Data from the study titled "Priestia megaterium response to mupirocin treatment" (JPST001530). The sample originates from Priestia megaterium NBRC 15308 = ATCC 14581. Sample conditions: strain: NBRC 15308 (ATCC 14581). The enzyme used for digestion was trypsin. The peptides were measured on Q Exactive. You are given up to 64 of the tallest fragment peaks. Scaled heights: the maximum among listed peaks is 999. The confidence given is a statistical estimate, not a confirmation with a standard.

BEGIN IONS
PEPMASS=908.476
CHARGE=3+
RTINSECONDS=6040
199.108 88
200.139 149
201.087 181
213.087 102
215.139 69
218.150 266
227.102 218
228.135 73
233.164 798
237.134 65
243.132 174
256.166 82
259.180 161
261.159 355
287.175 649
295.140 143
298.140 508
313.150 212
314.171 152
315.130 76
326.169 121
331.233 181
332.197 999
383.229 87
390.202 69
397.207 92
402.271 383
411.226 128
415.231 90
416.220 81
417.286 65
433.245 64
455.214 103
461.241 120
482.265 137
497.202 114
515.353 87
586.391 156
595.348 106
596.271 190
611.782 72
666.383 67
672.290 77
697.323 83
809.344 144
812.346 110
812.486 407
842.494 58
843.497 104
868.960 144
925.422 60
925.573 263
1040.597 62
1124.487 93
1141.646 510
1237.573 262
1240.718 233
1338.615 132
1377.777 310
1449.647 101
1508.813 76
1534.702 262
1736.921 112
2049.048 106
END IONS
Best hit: ALFIETPTNPMMHVTDLPEAIALAK (99%)
Modifications: none | Calculated monoisotopic mass: 2722.4074 Da | Matched intensity: 54% | Cleavages seen: 15 of 24 | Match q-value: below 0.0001 | Residues the ladder does not order: A1-F3, I4-T6, P7-N9, P10-M11, P18-E19, A24-K25
Interpreted peaks:
200.139	y2-H2O
218.150	y2
256.166	AIA internal
295.140	PTN-H2O internal
298.140	PEA internal
313.150	PTN internal
314.171	EAI internal
326.169	DLP internal
331.233	y3
332.197	b3
390.202	FIE internal
402.271	y4
411.226	LPEA internal
455.214	DLPE internal
497.202	PMMH internal
515.353	y5
586.391	y6
595.348	PEAIAL internal
596.271	PMMHV internal
812.486	y8
868.960	y16(2+)
925.573	y9
1040.597	y10
1141.646	y11
1240.718	y12
1377.777	y13
1508.813	y14
1736.921	y16
2049.048	y19